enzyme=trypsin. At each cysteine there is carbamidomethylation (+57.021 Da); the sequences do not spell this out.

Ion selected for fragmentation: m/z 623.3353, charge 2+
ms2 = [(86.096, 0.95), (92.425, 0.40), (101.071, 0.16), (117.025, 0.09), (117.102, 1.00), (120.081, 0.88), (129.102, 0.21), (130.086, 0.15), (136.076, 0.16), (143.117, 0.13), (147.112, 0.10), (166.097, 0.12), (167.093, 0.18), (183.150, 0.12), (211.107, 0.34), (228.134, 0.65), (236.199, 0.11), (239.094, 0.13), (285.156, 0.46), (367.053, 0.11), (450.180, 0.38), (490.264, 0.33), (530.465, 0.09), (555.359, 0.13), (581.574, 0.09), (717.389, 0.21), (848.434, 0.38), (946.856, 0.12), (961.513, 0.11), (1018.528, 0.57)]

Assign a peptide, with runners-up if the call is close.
{"VQGLMNLTNQK": "very high, 99%"}

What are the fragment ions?
147.112 → y1
490.264 → y4
717.389 → y6
848.434 → y7
961.513 → y8
1018.528 → y9
228.134 → b2
285.156 → b3
129.102 → y1-18
130.086 → y1-17
211.107 → b2-17
86.096 → imm. L/I
101.071 → imm. Q

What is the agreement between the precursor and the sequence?
The computed m/z is 623.3346; the error is therefore +1.1 ppm.